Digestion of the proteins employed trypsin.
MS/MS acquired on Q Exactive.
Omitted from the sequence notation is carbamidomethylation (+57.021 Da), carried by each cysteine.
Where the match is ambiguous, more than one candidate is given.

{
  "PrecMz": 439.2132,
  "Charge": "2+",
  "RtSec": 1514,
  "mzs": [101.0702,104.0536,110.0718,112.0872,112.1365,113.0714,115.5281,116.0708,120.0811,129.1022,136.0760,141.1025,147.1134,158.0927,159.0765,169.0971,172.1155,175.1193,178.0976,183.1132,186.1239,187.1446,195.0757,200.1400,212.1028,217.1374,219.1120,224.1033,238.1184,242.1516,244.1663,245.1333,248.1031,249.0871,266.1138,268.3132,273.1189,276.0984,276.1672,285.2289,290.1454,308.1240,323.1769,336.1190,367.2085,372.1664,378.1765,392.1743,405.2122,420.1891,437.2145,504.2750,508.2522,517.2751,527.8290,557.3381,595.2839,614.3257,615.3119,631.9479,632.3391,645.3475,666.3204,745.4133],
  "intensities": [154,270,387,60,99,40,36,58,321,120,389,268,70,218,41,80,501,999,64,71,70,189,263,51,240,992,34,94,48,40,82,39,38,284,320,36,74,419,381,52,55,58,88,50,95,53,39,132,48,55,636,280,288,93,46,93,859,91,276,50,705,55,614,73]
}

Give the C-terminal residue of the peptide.
Arginine (R).

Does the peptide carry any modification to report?
No, none to report.

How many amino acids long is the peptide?
The peptide has 8 residues.

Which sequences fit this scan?
NPASAFDR
Estimated confidence: 99%

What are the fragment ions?
y1 = 175.1193 | y5 = 595.2839 | y3 = 437.2145 | y6 = 666.3204 | F immonium = 120.0811 | b3-NH3 = 266.1138 | y4 = 508.2522 | b2-NH3 = 195.0757 | b2 = 212.1028 | y1-NH3 = 158.0927 | y2-NH3 = 273.1189 | R-NH3 immonium = 112.0872 | y3-NH3 = 420.1891 | y2 = 290.1454

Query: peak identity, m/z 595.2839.
m/z: 595.2839 | Ion: y5 | Description: the last 5 residues (SAFDR), charge 1+